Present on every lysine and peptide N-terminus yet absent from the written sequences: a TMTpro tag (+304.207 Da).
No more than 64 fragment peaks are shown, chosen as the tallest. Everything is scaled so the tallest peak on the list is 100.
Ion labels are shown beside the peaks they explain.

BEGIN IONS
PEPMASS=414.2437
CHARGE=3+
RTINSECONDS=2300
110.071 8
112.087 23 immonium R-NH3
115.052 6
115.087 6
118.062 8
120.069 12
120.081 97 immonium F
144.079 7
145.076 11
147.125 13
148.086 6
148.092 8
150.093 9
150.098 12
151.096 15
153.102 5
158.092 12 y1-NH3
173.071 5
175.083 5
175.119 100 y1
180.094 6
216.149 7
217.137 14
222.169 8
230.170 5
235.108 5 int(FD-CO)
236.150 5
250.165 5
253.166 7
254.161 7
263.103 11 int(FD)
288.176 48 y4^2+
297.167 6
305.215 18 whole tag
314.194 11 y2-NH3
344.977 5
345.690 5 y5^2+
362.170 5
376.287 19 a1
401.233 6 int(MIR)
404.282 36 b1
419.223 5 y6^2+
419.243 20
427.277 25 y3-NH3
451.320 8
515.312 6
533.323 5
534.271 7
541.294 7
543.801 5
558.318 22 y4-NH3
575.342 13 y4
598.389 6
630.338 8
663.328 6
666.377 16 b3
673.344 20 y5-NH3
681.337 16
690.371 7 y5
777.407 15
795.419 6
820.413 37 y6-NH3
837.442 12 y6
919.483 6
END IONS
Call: VFDMIRR 0.95
Precursor mass error: +0.8 ppm; Matched intensity: 62%; Backbone bonds with an ion: 4 of 6; Protein match: Eukaryotic initiation factor 4A-III (EIF4A3, P38919); Observed mass: 1239.709 Da; Stretches of unproven order: M4-R6

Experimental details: The sample under study is from Homo sapiens. Conditions of this sample: strain: LNCaP; material: nuclear lysate. The proteins underwent trypsin digestion. Measured on Orbitrap Exploris 480 (HCD).